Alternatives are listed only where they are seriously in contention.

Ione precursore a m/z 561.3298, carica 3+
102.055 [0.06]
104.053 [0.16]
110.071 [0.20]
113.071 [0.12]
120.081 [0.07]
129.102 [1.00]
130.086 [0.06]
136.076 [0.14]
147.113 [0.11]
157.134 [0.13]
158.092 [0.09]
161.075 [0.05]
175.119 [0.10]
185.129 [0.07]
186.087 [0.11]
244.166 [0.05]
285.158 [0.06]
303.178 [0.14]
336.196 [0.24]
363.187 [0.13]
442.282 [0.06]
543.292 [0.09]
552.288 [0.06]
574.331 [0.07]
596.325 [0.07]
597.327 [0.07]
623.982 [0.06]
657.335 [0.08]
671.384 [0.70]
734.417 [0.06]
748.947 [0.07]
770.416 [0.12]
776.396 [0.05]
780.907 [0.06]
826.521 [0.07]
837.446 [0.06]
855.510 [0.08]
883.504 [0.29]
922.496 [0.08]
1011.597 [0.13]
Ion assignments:
y(1) +K	147.113
y(5)	574.331
y(6) +P	671.384
y(6)^2	336.196
y(13)^2	748.947
b(2) +NA	186.087
b(6)	657.335
b(7) +L	770.416
b(8) +L	883.504
b(9) +K	1011.597
y(1)-H2O	129.102
y(1)-NH3	130.086
a(2)	158.092
a(8)	855.510
Putative peptide: NASLRDLLKPGDRVK
Chance of being right: 99%
Alternatives: none close
PTMs: none
Chemical formula: C72H128N24O22
Precursor mass error: +2.4 ppm
Explained intensity: 58%
Backbone bonds with an ion: 7 of 14
Protein match: Translation initiation factor IF-1 (Amuc_1324, B2UKM5)
Protein positions: 42-56
Neutral mass: 1680.968 Da
Order taken from the database: N1-A2, S3-D6, G11-V14

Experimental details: The material is from Akkermansia muciniphila ATCC BAA-835. Sample conditions: strain: MucT (ATCC BAA-835); material: cells; medium: basal medium; treatment: vehicle control; time: 21 h. The proteins had been digested by trypsin. Spectra were recorded on Orbitrap Exploris 480 using HCD fragmentation.